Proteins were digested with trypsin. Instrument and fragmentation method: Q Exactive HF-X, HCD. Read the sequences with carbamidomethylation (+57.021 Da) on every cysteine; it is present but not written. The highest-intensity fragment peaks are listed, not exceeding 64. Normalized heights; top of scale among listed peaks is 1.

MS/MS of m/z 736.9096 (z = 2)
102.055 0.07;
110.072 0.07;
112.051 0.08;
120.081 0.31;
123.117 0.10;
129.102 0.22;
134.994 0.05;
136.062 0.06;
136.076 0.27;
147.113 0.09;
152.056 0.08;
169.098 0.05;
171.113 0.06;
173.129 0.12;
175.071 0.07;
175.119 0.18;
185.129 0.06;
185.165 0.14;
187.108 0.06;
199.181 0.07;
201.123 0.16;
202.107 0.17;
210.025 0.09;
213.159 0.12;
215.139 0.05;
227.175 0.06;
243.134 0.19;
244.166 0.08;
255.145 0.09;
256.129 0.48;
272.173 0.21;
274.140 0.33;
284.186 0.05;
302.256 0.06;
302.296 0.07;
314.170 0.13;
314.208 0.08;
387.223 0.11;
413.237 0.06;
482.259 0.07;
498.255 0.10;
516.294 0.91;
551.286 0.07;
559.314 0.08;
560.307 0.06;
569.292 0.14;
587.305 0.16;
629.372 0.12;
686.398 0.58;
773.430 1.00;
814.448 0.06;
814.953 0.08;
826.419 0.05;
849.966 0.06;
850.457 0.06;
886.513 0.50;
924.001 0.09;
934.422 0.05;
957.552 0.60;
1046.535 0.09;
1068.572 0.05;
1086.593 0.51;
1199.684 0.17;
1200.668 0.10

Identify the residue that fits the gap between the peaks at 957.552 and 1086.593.
The gap amounts to 129.041; the matching residue is glutamate (E) at residue mass 129.043.

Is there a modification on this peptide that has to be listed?
None to report.

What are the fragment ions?
773.430 = y7; 516.294 = y4; 957.552 = y9; 686.398 = y6; 1086.593 = y10; 886.513 = y8; 256.129 = b3-H2O; 274.140 = b3; 120.081 = F immonium; 272.173 = y2; 243.134 = int. LE; 175.119 = y1; 1199.684 = y11; 587.305 = b6; 201.123 = int. IS; 185.165 = int. VL-CO; 569.292 = b6-H2O; 314.170 = int. LEA; 173.129 = int. IS-CO; 629.372 = y5; 213.159 = int. VL; 387.223 = b4; 498.255 = b5-H2O; 255.145 = y2-NH3; 102.055 = E immonium; 175.071 = b2; 187.108 = int. SV; 413.237 = int. VLEA; 185.129 = int. AI; 171.113 = int. GI; 215.139 = int. LE-CO; 169.098 = int. SV-H2O

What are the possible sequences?
SSVLEAISGIPFPR - high